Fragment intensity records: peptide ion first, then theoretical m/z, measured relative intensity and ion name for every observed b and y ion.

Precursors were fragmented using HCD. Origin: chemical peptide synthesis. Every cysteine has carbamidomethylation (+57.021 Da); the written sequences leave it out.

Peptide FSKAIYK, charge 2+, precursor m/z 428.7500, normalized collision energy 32
<pre>
147.113:0.54 y1
235.108:0.16 b2
310.176:0.63 y2
311.700:0.09 y5++
355.216:0.26 y6++
363.203:0.08 b3
423.260:0.22 y3
434.240:0.28 b4
494.297:0.64 y4
547.324:0.22 b5
622.392:0.53 y5
709.424:1.00 y6
</pre>

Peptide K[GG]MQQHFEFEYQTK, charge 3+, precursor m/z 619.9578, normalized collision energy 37
<pre>
147.113:0.64 y1
248.160:1.00 y2
374.186:0.13 b2
376.219:0.29 y3
384.185:0.13 b5++
502.244:0.13 b3
522.240:0.19 b7++
539.282:0.75 y4
595.774:0.05 b8++
614.785:0.30 y9++
630.303:0.24 b4
660.296:0.14 b9++
668.325:0.38 y5
742.844:0.08 y11++
767.362:0.19 b5
808.364:0.31 y12++
815.393:0.71 y6
944.436:0.62 y7
1043.473:0.07 b7
1091.504:0.59 y8
1228.563:0.25 y9
</pre>

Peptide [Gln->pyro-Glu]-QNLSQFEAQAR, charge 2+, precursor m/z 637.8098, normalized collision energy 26
<pre>
175.119:0.08 y1
226.082:0.03 b2
246.156:0.16 y2
339.166:0.40 b3
374.215:0.17 y3
425.214:0.09 y7++
426.198:0.25 b4
445.252:0.35 y4
468.730:0.05 y8++
525.272:0.02 y9++
554.257:0.11 b5
574.294:0.47 y5
701.325:0.16 b6
721.363:1.00 y6
830.368:0.03 b7
849.421:0.28 y7
936.453:0.26 y8
</pre>

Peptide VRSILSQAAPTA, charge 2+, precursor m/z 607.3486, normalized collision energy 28
<pre>
191.103:0.06 y2
288.155:1.00 y3
359.193:0.07 y4
392.737:0.04 b7++
428.256:0.12 b8++
456.293:0.01 b4
463.775:0.04 b9++
512.301:0.02 b10++
569.377:0.04 b5
656.409:0.02 b6
784.468:0.05 b7
855.505:0.12 b8
926.542:0.91 b9
</pre>

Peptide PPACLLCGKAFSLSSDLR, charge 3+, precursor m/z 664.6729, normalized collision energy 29
<pre>
175.119:0.10 y1
195.113:0.02 b2
266.150:0.04 b3
288.203:1.00 y2
426.181:0.04 b4
490.262:0.09 y4
499.252:0.04 b9++
534.770:0.38 b10++
539.265:0.11 b5
562.309:0.03 y10++
577.294:0.30 y5
590.820:0.03 y11++
608.304:0.16 b11++
651.820:0.03 b12++
652.349:0.26 b6
670.835:0.09 y12++
690.378:0.27 y6
708.362:0.07 b13++
727.377:0.05 y13++
777.410:0.54 y7
783.919:0.05 y14++
795.394:0.03 b15++
812.379:0.19 b7
852.908:0.66 b16++
863.934:0.11 y15++
869.401:0.17 b8
899.453:0.14 y16++
924.479:0.50 y8
947.979:0.30 y17++
995.516:0.39 y9
997.496:0.13 b9
1068.533:0.02 b10
1180.632:0.04 y11
1215.601:0.02 b11
1340.663:0.02 y12
</pre>

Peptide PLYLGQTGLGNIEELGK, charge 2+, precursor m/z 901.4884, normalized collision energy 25
<pre>
147.113:0.05 y1
204.134:0.42 y2
211.144:0.58 b2
317.218:0.26 y3
374.207:1.00 b3
446.261:0.21 y4
487.292:0.42 b4
544.313:0.16 b5
575.304:0.21 y5
672.372:0.26 b6
688.388:0.05 y6
773.419:0.21 b7
796.420:0.32 y15++
802.430:0.11 y7
859.452:0.42 y8
943.525:0.16 b9
972.536:0.11 y9
1029.557:0.42 y10
1130.605:0.37 y11
1258.664:0.11 y12
1315.685:0.58 y13
1428.769:0.26 y14
1485.758:0.05 b14
1591.833:0.11 y15
1598.842:0.05 b15
</pre>

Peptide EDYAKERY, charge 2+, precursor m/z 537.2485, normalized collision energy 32
<pre>
182.081:0.13 y1
245.077:0.37 b2
298.164:0.06 y4++
333.682:0.18 y5++
338.182:0.20 y2
408.140:0.12 b3
415.214:0.56 y6++
446.712:0.51 b7++
467.225:0.55 y3
472.727:0.35 y7++
595.320:0.79 y4
666.357:1.00 y5
829.420:0.39 y6
892.416:0.04 b7
944.447:0.13 y7
</pre>